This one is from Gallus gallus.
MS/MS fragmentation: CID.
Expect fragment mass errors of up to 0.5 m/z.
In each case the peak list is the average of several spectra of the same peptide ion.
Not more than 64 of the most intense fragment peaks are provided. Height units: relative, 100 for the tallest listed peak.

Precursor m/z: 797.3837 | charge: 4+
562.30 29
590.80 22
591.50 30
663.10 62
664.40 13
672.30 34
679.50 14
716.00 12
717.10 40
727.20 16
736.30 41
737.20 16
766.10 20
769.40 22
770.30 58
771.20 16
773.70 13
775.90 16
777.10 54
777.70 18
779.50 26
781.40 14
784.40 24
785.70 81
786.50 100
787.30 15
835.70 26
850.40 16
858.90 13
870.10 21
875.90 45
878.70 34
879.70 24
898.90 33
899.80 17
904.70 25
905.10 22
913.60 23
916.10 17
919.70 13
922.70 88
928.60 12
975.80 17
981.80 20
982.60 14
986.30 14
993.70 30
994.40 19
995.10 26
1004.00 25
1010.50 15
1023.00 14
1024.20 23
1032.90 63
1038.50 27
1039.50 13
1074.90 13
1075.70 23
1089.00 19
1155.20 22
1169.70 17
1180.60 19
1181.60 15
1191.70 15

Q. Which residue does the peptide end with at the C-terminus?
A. Lysine, i.e. K.

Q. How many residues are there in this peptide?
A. Residues: 28.

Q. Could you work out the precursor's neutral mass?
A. From (m/z − 1.00728) × 4 we get 3185.506 Da.

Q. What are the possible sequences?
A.
  NPVLQQVAC(cam)LGYSSVVNRYC(cam)SQTSAC(cam)PK | 0.99

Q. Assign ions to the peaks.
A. 562.30: y5+, 679.50: y11++, 779.50: b7+, 835.70: y14++, 922.70: y16++, 993.70: b18++, 1004.00: y17++, 1010.50: b9+, 1032.90: y18++, 1038.50: y9+, 1039.50: y9+ 13C, 1089.00: y19++, 1155.20: b20++, 1180.60: b11+, 1181.60: b11+ 13C

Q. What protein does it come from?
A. Vitellogenin-2 (VTG2, P02845), residues 428 to 455.